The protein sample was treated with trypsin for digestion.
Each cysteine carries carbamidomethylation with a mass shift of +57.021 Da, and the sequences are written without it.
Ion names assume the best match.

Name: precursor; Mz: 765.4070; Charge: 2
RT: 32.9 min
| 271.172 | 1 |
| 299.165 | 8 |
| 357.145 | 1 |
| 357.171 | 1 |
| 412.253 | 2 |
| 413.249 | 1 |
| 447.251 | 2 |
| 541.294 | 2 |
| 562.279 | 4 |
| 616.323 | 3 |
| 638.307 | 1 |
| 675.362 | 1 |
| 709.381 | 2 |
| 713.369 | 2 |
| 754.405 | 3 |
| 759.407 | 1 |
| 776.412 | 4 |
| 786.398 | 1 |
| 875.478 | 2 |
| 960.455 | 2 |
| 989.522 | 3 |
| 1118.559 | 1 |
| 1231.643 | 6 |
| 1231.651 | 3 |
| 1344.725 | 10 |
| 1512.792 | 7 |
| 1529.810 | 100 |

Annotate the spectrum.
{"447.251": "y4", "562.279": "y5", "675.362": "y6", "776.412": "y7", "875.478": "y8", "989.522": "y9", "1118.559": "y10", "1231.651": "y11", "616.323": "y11++", "1344.725": "y12", "412.253": "b4", "541.294": "b5", "754.405": "b7", "638.307": "b6-NH3", "271.172": "a3", "1529.810": "precursor", "357.171": "internal LEN"}

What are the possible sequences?
  NALLENVTLDKDGK: 99%

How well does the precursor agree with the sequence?
That is an error of -6.7 ppm, since the calculated m/z is 765.4121.

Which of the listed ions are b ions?
b4, b5 and b7.

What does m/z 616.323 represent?
Peak m/z 616.323 -> y11++: the last 11 residues (LENVTLDKDGK), charge 2+.

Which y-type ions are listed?
y4, y5, y6, y7, y8, y9, y10, y11 and y12.